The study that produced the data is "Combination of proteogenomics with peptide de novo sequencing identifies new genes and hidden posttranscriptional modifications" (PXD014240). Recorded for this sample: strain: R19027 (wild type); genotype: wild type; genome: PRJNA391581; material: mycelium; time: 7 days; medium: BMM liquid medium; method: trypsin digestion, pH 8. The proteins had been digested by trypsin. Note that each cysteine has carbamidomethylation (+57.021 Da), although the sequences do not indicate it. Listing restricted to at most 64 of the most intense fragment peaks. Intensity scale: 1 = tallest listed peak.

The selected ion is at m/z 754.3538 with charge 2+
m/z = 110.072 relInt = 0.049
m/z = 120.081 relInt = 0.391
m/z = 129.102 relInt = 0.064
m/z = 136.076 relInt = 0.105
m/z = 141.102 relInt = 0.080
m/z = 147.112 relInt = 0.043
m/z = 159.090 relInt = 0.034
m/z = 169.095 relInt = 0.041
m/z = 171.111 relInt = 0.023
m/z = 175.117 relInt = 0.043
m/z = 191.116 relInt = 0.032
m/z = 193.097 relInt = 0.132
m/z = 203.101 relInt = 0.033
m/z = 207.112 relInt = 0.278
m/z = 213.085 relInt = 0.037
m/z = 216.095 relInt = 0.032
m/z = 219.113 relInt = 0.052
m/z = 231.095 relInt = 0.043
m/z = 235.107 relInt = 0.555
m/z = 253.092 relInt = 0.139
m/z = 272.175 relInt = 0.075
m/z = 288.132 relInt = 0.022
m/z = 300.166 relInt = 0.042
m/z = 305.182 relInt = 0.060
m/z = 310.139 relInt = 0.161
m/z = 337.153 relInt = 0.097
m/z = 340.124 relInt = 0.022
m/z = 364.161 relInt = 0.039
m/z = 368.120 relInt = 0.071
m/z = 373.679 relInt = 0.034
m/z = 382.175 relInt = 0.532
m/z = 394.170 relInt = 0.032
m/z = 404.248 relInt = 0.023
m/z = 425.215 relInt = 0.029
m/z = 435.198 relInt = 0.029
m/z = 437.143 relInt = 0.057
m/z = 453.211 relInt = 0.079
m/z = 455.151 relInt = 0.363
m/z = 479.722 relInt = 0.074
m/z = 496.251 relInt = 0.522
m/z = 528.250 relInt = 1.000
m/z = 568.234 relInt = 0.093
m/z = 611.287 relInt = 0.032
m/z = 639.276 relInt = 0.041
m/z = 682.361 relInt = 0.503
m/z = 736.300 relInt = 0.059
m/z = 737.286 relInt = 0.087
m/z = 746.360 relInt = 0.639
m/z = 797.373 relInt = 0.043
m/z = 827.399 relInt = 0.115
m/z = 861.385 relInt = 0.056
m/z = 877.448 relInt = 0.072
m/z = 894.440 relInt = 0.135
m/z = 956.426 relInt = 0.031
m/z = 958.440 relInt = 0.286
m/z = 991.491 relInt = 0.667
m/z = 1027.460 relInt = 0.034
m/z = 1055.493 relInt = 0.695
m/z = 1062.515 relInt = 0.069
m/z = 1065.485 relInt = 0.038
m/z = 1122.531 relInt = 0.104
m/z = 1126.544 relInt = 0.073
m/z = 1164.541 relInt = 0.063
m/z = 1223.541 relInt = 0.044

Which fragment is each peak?
y_1 +R 175.117 | y_6 746.360 | y_6(2+) 373.679 | y_7 +D 861.385 | y_8 +P 958.440 | y_8(2+) 479.722 | y_9 +P 1055.493 | y_9(2+) 528.250 | b_2 +SF 235.107 | b_3 +F 382.175 | b_4 +A 453.211 | y_6-CH4SO 682.361 | y_8-CH4SO 894.440 | y_9-CH4SO 991.491 | y_9-CH4SO(2+) 496.251 | b_3-H2O 364.161 | b_4-H2O 435.198 | a_2 207.112 | a_4 425.215 | AP-CO internal 141.102 | AP internal 169.095 | FA-CO internal 191.116 | PD internal 213.085 | FA internal 219.113 | PPD internal 310.139 | imm(F) 120.081

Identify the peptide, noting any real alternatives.
SFFAPPDPQAQM[Oxidation]R (confidence 99%)
Apparently also in the isolation window: IGNTGGMMDNIVASK, charge 2, m/z 754.36; its peaks: y_1 147.112 | b_2 171.111 | y_3 305.182 | y_4 404.248 | y_8 877.448 | y_11 1122.531